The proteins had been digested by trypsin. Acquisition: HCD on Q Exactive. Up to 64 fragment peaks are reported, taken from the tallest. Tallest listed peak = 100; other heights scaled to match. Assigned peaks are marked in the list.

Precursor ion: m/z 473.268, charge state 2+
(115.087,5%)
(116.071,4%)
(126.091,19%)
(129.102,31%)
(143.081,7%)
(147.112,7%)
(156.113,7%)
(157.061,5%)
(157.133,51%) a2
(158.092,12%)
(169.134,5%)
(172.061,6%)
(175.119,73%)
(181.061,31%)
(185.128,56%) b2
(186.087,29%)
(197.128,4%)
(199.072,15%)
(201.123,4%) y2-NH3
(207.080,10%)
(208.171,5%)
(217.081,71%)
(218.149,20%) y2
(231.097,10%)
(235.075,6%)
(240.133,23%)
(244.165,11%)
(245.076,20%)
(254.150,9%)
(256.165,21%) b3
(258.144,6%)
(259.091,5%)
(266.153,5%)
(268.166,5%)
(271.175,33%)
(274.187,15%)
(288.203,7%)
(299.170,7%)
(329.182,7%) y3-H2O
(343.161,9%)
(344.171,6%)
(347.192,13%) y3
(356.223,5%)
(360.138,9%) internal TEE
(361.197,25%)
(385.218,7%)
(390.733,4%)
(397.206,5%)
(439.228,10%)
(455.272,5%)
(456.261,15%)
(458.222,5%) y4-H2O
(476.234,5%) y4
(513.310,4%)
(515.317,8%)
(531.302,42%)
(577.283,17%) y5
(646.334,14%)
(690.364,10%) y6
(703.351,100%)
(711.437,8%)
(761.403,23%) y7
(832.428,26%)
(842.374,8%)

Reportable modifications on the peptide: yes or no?
No, nothing to report.

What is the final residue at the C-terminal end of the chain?
Alanine, written A.

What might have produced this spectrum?
IAALTEEKA
How sure: confident, 99%

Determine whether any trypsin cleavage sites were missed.
Missed cleavage count: 1; located after K8.